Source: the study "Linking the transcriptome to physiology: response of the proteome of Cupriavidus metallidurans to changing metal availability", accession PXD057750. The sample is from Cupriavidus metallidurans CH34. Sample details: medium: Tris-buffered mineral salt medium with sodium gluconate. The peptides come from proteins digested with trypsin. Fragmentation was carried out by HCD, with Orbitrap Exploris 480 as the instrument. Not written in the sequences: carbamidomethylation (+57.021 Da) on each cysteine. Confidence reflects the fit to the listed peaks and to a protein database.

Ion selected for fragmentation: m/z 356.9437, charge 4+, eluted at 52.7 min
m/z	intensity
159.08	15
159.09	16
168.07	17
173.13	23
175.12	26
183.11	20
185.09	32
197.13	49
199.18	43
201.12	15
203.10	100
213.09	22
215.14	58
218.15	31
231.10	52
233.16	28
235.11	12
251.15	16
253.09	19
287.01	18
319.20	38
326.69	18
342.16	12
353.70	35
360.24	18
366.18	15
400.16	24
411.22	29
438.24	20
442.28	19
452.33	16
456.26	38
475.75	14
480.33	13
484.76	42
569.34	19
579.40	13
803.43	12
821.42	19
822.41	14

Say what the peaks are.
218.15 = y2 +AK | 319.20 = y3 +T | 456.26 = y4 +H | 569.34 = y5 +I | 353.70 = y6++ +H | 821.42 = y7 +D | 411.22 = y7++ | 484.76 = y8++ +F | 231.10 = b2 +TE | 201.12 = y2-NH3 | 438.24 = y4-H2O | 803.43 = y7-H2O | 475.75 = y8-H2O++ | 213.09 = b2-H2O | 203.10 = a2 | 251.15 = internal HI | 253.09 = internal DH | 366.18 = internal DHI | 400.16 = internal FDH

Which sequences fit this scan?
TEIIFDHIHTAK (prob. 99%)

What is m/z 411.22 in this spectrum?
m/z: 411.22 | Ion: y7++ | Description: the last 7 residues (DHIHTAK), charge 2+

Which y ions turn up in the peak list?
y2, y3, y4, y5, y6, y7 and y8.

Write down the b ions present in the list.
b2.

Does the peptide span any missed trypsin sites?
Count: 0.